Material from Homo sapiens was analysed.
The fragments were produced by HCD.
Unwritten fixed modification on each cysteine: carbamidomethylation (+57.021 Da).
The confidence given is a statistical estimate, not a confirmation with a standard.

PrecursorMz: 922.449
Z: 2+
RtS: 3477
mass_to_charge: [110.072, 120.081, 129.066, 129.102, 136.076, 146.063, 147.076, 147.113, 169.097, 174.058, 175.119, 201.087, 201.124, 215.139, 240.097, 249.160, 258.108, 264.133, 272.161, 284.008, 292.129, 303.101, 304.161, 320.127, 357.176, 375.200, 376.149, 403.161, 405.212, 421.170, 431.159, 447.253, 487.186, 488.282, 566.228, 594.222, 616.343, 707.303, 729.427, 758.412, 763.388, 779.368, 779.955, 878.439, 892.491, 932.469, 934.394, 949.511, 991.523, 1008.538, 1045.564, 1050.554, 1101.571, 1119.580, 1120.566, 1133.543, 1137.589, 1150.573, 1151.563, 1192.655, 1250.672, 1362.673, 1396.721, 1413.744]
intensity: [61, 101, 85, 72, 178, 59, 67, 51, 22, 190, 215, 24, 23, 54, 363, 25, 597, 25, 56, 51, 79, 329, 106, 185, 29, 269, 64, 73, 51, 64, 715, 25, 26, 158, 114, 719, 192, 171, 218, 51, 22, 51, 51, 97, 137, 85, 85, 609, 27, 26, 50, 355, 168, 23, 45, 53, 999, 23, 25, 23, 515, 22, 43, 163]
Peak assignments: 136.076 [Y immonium], 146.063 [a_1], 174.058 [b_1], 175.119 [y_1], 201.087 [internal AE], 201.124 [internal LS], 240.097 [internal EQ-H2O], 258.108 [internal EQ], 264.133 [internal QY-CO], 292.129 [internal QY], 303.101 [b_2], 304.161 [y_2], 375.200 [y_3], 403.161 [a_3], 405.212 [internal QYL], 421.170 [internal EQY], 431.159 [b_3], 488.282 [y_4], 566.228 [a_4], 594.222 [b_4], 616.343 [y_5], 707.303 [b_5], 729.427 [y_6], 892.491 [y_7], 934.394 [b_8-H2O], 949.511 [y_8], 1050.554 [y_9], 1119.580 [y_10-H2O], 1120.566 [y_10-NH3], 1137.589 [y_10], 1250.672 [y_11], 1396.721 [y_12-NH3], 1413.744 [y_12]
Candidate peptides:
  (ac)-MEQYLSTGYLQIAER (99%)
Modified residues: acetylation on the N-terminus; Molecular formula: C81H126N20O27S; Calculated mass: 1842.8822 Da; Matched intensity: 82%; Bonds covered: 14 of 14